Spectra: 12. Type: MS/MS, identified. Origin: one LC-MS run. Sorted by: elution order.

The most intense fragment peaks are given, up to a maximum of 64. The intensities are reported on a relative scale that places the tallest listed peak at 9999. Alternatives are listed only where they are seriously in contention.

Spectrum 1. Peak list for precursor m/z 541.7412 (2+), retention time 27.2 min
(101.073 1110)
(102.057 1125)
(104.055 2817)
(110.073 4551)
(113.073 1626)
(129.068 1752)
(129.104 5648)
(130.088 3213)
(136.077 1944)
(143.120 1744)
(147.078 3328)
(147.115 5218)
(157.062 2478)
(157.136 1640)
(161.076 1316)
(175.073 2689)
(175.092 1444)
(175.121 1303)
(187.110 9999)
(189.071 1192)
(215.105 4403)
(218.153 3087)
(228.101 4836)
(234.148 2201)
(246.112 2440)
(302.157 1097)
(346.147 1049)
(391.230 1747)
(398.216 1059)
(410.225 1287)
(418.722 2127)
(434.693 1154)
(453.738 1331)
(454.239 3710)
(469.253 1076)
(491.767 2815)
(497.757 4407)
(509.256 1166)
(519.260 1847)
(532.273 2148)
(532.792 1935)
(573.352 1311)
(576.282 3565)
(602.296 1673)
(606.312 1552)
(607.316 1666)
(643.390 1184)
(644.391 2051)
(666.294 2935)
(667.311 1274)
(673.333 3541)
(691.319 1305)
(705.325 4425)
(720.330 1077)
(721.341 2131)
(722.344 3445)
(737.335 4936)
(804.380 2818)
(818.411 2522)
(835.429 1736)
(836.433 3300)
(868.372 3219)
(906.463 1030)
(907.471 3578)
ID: DVMAM[Oxidation]ENTR
Confidence: secure, 99%
Fragment annotation: 102.057 -> immonium E | 104.055 -> immonium M | 175.121 -> y1 | 187.110 -> a2 | 215.105 -> b2 | 302.157 -> int VMA | 346.147 -> b3 | 434.693 -> y7++ | 519.260 -> y4 | 602.296 -> y5-CH4SO | 666.294 -> y5 | 673.333 -> y6-CH4SO | 737.335 -> y6 | 804.380 -> y7-CH4SO | 868.372 -> y7

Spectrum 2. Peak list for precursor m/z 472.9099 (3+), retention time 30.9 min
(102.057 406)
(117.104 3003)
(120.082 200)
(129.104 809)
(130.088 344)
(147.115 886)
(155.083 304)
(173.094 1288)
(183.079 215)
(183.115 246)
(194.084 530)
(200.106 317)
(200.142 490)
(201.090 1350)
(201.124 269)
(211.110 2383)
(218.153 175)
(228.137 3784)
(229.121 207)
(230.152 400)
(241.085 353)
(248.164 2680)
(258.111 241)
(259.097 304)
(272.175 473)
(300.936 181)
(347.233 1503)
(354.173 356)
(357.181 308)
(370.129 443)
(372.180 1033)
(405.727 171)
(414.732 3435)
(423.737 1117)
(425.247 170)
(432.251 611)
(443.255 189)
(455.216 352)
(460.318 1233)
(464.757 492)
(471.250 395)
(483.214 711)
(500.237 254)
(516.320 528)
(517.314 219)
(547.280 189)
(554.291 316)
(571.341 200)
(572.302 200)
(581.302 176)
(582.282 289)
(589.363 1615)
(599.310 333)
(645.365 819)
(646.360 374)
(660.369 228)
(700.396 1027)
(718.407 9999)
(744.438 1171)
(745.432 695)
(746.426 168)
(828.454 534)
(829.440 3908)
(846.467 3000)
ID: DKEGNVNLDPTSK
Confidence: probable, 90%
Fragment annotation: 130.088 -> y1-NH3 | 147.115 -> y1 | 432.251 -> y4 | 547.280 -> y5 | 660.369 -> y6

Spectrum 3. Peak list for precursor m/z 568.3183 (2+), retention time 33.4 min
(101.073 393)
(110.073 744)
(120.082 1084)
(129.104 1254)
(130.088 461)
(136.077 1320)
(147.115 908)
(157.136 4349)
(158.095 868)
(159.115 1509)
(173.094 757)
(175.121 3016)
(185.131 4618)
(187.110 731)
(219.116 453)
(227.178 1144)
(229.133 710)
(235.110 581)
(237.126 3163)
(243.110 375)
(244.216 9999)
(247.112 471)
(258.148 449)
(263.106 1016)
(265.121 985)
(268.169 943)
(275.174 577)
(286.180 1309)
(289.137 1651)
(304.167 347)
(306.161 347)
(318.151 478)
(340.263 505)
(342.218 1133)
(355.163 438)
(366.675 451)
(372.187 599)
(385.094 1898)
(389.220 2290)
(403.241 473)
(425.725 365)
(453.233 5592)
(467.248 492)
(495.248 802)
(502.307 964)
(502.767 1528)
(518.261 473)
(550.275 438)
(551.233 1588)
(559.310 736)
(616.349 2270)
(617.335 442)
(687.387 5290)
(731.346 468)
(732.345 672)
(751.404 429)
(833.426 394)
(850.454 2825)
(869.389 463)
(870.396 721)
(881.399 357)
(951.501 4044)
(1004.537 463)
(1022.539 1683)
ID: IATYANINQK
Confidence: secure, 99%
Fragment annotation: 101.073 -> immonium Q | 129.104 -> y1-H2O | 130.088 -> y1-NH3 | 136.077 -> immonium Y | 147.115 -> y1 | 157.136 -> a2 | 173.094 -> int AT | 185.131 -> b2 | 235.110 -> int YA | 237.126 -> int TY-CO | 243.110 -> int NQ | 247.112 -> int TY-H2O | 258.148 -> y2-NH3 | 265.121 -> int TY | 268.169 -> b3-H2O | 275.174 -> y2 | 286.180 -> b3 | 389.220 -> y3 | 467.248 -> y8-H2O++ | 502.307 -> y4 | 502.767 -> y9-H2O++ | 559.310 -> precursor-H2O++ | 616.349 -> y5 | 687.387 -> y6 | 833.426 -> y7-NH3 | 850.454 -> y7 | 951.501 -> y8 | 1004.537 -> y9-H2O | 1022.539 -> y9

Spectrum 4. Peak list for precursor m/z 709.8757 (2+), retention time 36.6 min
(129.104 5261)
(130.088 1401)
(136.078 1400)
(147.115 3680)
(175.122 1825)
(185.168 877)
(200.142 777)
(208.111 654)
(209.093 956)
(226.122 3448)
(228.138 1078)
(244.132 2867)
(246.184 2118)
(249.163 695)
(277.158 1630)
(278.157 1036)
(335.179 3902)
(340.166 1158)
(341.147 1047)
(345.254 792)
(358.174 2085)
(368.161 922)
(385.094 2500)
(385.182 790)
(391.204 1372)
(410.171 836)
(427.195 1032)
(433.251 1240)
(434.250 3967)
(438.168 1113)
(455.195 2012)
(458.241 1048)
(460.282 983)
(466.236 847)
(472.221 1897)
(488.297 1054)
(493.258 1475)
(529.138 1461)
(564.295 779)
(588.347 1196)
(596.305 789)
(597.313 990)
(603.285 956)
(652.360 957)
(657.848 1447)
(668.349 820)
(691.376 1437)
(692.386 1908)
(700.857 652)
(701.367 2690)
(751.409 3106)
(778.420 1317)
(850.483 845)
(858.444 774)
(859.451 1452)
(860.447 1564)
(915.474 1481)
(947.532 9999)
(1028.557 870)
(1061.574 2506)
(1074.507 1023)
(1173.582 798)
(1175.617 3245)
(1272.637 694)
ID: DKNNPVYQDVVK
Confidence: secure, 99%
Fragment annotation: 129.104 -> y1-H2O | 130.088 -> y1-NH3 | 136.078 -> immonium Y | 147.115 -> y1 | 226.122 -> b2-H2O | 244.132 -> b2 | 246.184 -> y2 | 340.166 -> b3-H2O | 341.147 -> b3-NH3 | 345.254 -> y3 | 358.174 -> b3 | 391.204 -> int VYQ | 455.195 -> b4-NH3 | 460.282 -> y4 | 472.221 -> b4 | 588.347 -> y5 | 603.285 -> int PVYQD | 652.360 -> y11++ | 668.349 -> b6 | 701.367 -> precursor-NH3++ | 751.409 -> y6 | 850.483 -> y7 | 947.532 -> y8 | 1061.574 -> y9 | 1074.507 -> b9 | 1175.617 -> y10 | 1272.637 -> b11

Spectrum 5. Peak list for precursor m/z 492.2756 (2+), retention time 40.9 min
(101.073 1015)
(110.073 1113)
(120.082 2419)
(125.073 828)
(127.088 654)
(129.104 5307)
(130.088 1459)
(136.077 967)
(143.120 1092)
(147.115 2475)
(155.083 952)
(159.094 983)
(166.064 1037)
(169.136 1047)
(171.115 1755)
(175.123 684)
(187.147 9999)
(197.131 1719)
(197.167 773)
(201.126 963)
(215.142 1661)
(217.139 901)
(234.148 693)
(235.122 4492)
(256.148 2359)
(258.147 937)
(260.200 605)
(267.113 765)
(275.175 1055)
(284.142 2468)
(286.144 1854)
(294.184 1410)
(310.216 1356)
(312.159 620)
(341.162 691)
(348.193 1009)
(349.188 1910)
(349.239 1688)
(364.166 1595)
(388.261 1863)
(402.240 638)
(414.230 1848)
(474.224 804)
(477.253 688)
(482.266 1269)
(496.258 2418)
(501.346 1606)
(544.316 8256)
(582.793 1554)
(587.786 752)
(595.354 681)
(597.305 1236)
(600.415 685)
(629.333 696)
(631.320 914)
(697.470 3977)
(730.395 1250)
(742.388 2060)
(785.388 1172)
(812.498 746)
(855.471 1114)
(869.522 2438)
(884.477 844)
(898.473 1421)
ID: VGPWPVSNK
Confidence: secure, 99%
Fragment annotation: 129.104 -> a2 | 130.088 -> y1-NH3 | 147.115 -> y1 | 159.094 -> immonium W | 348.193 -> y3 | 414.230 -> y7++ | 544.316 -> y5 | 730.395 -> y6 | 884.477 -> y8
Likely co-fragmented peptide: IGDPVIIQK/2 at m/z 491.81, with 171.115 -> b2 | 275.175 -> y2 | 286.144 -> b3 | 388.261 -> y3 | 482.266 -> b5 | 501.346 -> y4 | 595.354 -> b6 | 600.415 -> y5 | 697.470 -> y6 | 812.498 -> y7 | 869.522 -> y8

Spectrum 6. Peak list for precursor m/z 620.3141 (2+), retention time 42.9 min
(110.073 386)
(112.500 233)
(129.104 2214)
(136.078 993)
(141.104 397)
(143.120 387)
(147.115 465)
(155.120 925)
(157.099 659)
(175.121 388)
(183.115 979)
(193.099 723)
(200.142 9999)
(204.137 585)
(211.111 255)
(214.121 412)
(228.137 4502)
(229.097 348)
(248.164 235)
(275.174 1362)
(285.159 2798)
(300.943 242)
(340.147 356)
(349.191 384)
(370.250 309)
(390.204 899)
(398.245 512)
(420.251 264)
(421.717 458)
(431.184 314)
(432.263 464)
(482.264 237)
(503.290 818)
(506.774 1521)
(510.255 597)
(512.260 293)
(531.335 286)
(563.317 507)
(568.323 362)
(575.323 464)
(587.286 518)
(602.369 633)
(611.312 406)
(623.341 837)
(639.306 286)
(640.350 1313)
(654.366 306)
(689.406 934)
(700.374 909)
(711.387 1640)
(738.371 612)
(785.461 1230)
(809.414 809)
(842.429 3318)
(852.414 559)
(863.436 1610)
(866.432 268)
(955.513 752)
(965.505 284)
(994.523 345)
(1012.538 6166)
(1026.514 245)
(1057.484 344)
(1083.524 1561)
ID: GVGYYLRPDAE
Confidence: probable, 90%
Fragment annotation: 129.104 -> a2 | 136.078 -> immonium Y | 157.099 -> b2 | 214.121 -> b3 | 431.184 -> y4 | 587.286 -> y5 | 611.312 -> precursor-H2O++ | 700.374 -> y6 | 863.436 -> y7 | 1083.524 -> y9
Likely co-fragmented peptide: NIGIMAHIDAGK/2 at m/z 620.34, with 147.115 -> y1 | 204.137 -> y2 | 228.137 -> b2 | 275.174 -> y3 | 285.159 -> b3 | 390.204 -> y4 | 398.245 -> b4 | 503.290 -> y5 | 640.350 -> y6 | 711.387 -> y7 | 842.429 -> y8 | 955.513 -> y9 | 965.505 -> b9 | 1012.538 -> y10

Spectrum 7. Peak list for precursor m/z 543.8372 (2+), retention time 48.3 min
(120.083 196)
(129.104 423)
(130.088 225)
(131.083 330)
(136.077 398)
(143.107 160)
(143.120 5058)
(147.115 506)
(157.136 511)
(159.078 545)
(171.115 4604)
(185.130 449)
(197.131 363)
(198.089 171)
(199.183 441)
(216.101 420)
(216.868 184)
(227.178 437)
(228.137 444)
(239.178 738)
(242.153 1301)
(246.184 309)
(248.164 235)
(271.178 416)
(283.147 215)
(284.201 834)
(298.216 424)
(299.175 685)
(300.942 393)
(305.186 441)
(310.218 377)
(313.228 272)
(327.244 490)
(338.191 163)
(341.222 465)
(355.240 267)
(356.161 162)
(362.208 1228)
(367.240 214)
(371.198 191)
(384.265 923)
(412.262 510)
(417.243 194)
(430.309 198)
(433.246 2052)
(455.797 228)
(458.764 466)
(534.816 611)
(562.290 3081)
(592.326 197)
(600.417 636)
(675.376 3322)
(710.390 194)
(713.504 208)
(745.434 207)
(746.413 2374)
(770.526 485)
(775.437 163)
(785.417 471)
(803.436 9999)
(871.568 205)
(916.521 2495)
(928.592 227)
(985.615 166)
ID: TGGTGLGLAIVK
Confidence: probable, 90%
Fragment annotation: 129.104 -> y1-H2O | 130.088 -> y1-NH3 | 131.083 -> a2 | 147.115 -> y1 | 159.078 -> b2 | 198.089 -> b3-H2O | 216.101 -> b3 | 246.184 -> y2 | 356.161 -> b5-H2O | 430.309 -> y4 | 455.797 -> y10-H2O++ | 600.417 -> y6 | 710.390 -> b9-H2O | 713.504 -> y7 | 770.526 -> y8 | 871.568 -> y9 | 928.592 -> y10 | 985.615 -> y11
Likely co-fragmented peptide: GLLGAIEAGGTK/2 at m/z 543.82, with 171.115 -> b2 | 248.164 -> y2 | 284.201 -> b3 | 305.186 -> y3 | 341.222 -> b4 | 362.208 -> y4 | 412.262 -> b5 | 433.246 -> y5 | 562.290 -> y6 | 675.376 -> y7 | 746.413 -> y8 | 803.436 -> y9 | 916.521 -> y10

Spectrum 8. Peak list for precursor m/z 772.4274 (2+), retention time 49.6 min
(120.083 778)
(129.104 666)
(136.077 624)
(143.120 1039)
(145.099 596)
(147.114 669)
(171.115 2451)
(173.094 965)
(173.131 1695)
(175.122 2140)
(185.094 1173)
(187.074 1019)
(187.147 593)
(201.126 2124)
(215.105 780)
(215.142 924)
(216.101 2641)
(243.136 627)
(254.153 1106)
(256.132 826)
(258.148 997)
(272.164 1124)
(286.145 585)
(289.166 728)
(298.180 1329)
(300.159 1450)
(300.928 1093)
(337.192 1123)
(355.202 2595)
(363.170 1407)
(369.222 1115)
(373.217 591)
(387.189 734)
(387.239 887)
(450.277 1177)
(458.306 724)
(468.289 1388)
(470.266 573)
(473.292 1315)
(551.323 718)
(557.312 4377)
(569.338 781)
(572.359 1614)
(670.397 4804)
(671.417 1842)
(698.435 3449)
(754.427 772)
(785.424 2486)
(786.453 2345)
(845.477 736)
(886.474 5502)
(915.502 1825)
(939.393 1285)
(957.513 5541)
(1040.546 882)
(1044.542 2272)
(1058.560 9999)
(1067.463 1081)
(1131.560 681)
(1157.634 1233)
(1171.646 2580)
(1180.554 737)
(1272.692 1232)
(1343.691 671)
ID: VATTLTATDLPLGDR
Confidence: secure, 99%
Fragment annotation: 143.120 -> a2 | 145.099 -> int AT-CO | 171.115 -> b2 | 173.094 -> int AT | 175.122 -> y1 | 187.147 -> int TL-CO | 215.142 -> int TL | 254.153 -> b3-H2O | 272.164 -> b3 | 286.145 -> int LGD | 355.202 -> b4-H2O | 373.217 -> b4 | 468.289 -> b5-H2O | 557.312 -> y5 | 569.338 -> b6-H2O | 670.397 -> y6 | 785.424 -> y7 | 886.474 -> y8 | 957.513 -> y9 | 1040.546 -> y10-H2O | 1058.560 -> y10 | 1171.646 -> y11 | 1272.692 -> y12

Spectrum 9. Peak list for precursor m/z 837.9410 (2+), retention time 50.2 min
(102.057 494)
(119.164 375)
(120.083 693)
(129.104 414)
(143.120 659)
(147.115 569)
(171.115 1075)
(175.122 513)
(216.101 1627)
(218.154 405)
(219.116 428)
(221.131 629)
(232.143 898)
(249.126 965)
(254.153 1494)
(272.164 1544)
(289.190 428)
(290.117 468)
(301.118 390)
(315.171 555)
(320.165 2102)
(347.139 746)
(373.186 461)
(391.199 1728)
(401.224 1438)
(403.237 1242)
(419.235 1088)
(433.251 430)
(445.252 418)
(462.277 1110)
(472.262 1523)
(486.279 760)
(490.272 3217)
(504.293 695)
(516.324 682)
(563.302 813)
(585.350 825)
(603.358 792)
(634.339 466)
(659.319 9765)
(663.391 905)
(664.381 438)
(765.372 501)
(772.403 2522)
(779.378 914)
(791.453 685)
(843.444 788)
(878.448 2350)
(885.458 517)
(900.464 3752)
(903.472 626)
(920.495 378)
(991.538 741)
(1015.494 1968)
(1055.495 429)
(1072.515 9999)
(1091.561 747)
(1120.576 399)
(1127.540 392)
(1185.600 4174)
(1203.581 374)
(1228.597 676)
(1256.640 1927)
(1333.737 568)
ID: AVTFAIGDGALPSNEGR
Confidence: secure, 99%
Fragment annotation: 102.057 -> immonium E | 120.083 -> immonium F | 143.120 -> a2 | 171.115 -> b2 | 175.122 -> y1 | 219.116 -> int FA | 221.131 -> int TF-CO | 232.143 -> y2 | 249.126 -> int TF | 254.153 -> b3-H2O | 272.164 -> b3 | 301.118 -> int NEG | 320.165 -> int TFA | 401.224 -> b4-H2O | 419.235 -> b4 | 433.251 -> int TFAI | 462.277 -> a5 | 472.262 -> b5-H2O | 490.272 -> b5 | 585.350 -> b6-H2O | 603.358 -> b6 | 659.319 -> y6 | 772.403 -> y7 | 843.444 -> y8 | 885.458 -> b10-H2O | 900.464 -> y9 | 903.472 -> b10 | 1015.494 -> y10 | 1055.495 -> y11-NH3 | 1072.515 -> y11 | 1185.600 -> y12 | 1256.640 -> y13

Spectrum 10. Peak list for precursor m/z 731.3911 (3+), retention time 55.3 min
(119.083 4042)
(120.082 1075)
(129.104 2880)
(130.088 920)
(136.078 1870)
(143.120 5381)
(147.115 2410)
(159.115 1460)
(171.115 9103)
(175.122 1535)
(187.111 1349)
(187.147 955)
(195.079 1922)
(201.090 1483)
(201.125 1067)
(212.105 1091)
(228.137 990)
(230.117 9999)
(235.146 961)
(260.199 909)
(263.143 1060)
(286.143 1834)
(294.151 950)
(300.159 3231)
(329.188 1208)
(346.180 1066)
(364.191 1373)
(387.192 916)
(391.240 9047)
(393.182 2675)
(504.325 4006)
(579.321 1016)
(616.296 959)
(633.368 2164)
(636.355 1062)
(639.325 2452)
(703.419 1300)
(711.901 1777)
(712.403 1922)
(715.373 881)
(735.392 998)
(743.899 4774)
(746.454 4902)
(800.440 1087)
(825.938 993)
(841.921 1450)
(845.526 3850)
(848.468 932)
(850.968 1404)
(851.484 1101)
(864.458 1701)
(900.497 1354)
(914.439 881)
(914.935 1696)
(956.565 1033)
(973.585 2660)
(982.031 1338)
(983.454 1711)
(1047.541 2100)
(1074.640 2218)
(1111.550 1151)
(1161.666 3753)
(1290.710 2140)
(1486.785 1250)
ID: TQYVTLPTQISHALPTFM[Oxidation]K
Confidence: probable, 90%
Fragment annotation: 120.082 -> immonium F | 129.104 -> y1-H2O | 130.088 -> y1-NH3 | 136.078 -> immonium Y | 147.115 -> y1 | 212.105 -> b2-H2O | 230.117 -> b2 | 294.151 -> y2 | 329.188 -> int QIS | 346.180 -> int PTF | 364.191 -> int YVT | 393.182 -> b3 | 639.325 -> y5 | 711.901 -> y13-CH4SO++ | 712.403 -> y13-CH4SO++ 13C | 735.392 -> y6-NH3 | 743.899 -> y13++ | 800.440 -> y14++ | 850.968 -> y15++ | 900.497 -> y16++ | 982.031 -> y17++ | 1047.541 -> y9 | 1486.785 -> y13
Likely co-fragmented peptide: VAESTQVLELPFK/2 at m/z 730.92, with 171.115 -> b2 | 300.159 -> b3 | 387.192 -> b4 | 391.240 -> y3 | 504.325 -> y4 | 633.368 -> y5 | 715.373 -> b7 | 746.454 -> y6 | 845.526 -> y7 | 973.585 -> y8 | 1161.666 -> y10 | 1290.710 -> y11

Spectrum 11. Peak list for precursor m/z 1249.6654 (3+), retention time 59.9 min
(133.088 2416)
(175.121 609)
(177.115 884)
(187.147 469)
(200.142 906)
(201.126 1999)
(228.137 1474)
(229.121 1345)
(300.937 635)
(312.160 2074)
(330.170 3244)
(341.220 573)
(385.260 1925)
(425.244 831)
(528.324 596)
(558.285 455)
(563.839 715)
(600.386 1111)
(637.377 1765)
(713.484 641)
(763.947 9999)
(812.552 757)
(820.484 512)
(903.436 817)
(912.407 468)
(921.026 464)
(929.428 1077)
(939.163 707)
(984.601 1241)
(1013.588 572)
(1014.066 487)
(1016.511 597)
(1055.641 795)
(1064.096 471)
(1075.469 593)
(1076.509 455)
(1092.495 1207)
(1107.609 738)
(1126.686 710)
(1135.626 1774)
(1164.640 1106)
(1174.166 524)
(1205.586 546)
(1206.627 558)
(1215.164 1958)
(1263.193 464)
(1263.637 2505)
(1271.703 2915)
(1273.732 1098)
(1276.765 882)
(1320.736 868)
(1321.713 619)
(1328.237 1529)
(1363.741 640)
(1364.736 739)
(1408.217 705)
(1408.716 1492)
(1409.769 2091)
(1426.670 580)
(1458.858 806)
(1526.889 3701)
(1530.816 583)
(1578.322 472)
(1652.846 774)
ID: DITLDENQYILTNSTGQSNIPGVFAAGDVISKPLR
Confidence: secure, 99%
Fragment annotation: 175.121 -> y1 | 200.142 -> int NI-CO | 201.126 -> a2 | 228.137 -> int NI | 229.121 -> b2 | 312.160 -> b3-H2O | 330.170 -> b3 | 385.260 -> y3 | 425.244 -> b4-H2O | 528.324 -> y10++ | 558.285 -> b5 | 563.839 -> y11++ | 600.386 -> y5 | 637.377 -> y12++ | 713.484 -> y6 | 763.947 -> y15++ | 812.552 -> y7 | 820.484 -> y16++ | 912.407 -> b8-NH3 | 921.026 -> y18++ | 929.428 -> b8 | 984.601 -> y9 | 1013.588 -> y20++ | 1055.641 -> y10 | 1064.096 -> y21++ | 1075.469 -> b9-NH3 | 1092.495 -> b9 | 1107.609 -> y22++ | 1126.686 -> y11 | 1164.640 -> y23++ | 1205.586 -> b10 | 1206.627 -> y24-NH3++ | 1215.164 -> y24++ | 1263.193 -> y25-NH3++ | 1271.703 -> y25++ | 1273.732 -> y12 | 1328.237 -> y26++ | 1409.769 -> y27++ | 1526.889 -> y15 | 1530.816 -> y29++ | 1652.846 -> y31++

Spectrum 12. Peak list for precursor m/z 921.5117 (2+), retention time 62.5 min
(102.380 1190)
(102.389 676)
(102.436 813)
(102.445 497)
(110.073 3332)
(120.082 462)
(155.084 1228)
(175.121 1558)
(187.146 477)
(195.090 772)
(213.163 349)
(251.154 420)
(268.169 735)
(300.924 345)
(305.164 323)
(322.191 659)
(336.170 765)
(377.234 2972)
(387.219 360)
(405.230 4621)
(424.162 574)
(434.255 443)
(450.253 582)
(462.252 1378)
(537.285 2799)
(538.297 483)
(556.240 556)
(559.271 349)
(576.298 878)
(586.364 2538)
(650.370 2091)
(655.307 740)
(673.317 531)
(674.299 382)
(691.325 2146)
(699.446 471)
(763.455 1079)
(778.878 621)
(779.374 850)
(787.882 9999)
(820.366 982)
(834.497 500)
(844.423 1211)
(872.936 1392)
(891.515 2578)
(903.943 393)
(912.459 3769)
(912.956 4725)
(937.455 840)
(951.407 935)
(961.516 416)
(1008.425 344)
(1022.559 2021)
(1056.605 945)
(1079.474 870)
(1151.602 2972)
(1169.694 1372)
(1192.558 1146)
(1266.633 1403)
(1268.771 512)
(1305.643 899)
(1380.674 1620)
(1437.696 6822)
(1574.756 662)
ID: AGTGTDAVIDELLPQLTK
Confidence: probable, 90%
Fragment annotation: 556.240 -> b7-H2O | 586.364 -> y5 | 655.307 -> b8-H2O | 673.317 -> b8 | 699.446 -> y6 | 1056.605 -> y9 | 1169.694 -> y10 | 1268.771 -> y11

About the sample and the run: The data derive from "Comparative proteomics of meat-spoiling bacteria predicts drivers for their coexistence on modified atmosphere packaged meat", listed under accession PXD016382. Digestion was done with trypsin. Fragmentation was carried out by HCD, with Q Exactive HF-X as the instrument.